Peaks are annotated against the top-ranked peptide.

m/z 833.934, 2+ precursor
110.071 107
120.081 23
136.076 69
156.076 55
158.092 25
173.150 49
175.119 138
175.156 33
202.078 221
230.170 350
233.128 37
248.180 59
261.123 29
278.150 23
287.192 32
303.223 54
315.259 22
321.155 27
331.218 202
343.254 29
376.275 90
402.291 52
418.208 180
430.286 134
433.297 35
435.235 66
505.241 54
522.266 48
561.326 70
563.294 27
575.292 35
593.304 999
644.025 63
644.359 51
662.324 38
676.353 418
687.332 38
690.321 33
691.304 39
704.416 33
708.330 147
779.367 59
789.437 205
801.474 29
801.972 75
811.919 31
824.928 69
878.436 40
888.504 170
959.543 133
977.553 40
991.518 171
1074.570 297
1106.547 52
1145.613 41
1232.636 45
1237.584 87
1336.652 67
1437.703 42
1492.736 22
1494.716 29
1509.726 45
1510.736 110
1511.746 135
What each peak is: 175.119: y1+ | 435.235: y3+ | 522.266: y4+ | 593.304: y5+ | 708.330: y6+ | 779.367: y7+ | 878.436: y8+ | 991.518: y9+ | 1106.547: y10+ | 1237.584: y11+ | 1336.652: y12+ | 331.218: b1+ | 430.286: b2+ | 561.326: b3+ | 676.353: b4+ | 789.437: b5+ | 888.504: b6+ | 959.543: b7+ | 1074.570: b8+ | 1145.613: b9+ | 1232.636: b10+ | 158.092: y1-NH3+ | 321.155: y2-NH3+ | 418.208: y3-NH3+ | 505.241: y4-NH3+ | 575.292: y5-H2O+ | 690.321: y6-H2O+ | 691.304: y6-NH3+ | 303.223: a1+ | 402.291: a2+ | 824.928: precursor-H2O++ | 233.128: int. PY-CO | 261.123: int. PY | 136.076: Imm-Y | 230.170: cleaved tag
Likeliest peptide: [TMT6plex]-TVMDLVAN[Deamidated]ASPYR [0.99]
Formula: C70[13C]4H120N17[15N]O23S
Monoisotopic mass: 1665.8599 Da
Intensity explained: 75%
Bonds covered: 11 of 12
Stretches of unproven order: P11-Y12

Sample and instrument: Sample species: Chryseobacterium sp. P567. A doxycycline-degrading bacterium, Chryseobacterium sp. WX1, was studied to understand the molecular basis of doxycycline degradation. Cells were grown in triplicate in degradation medium with or without doxycycline (50 mg/L) for 24 h, and proteomes were compared by TMT-labelled quantitative proteomics, with the pooled TMT sample fractionated into 14 runs. Experimental condition: strain: WX1; material: cells; time: 24 h; medium: doxycycline degradation medium. The proteins had been digested by trypsin. Peptides were fragmented with HCD and the spectra were recorded on Orbitrap Exploris 480.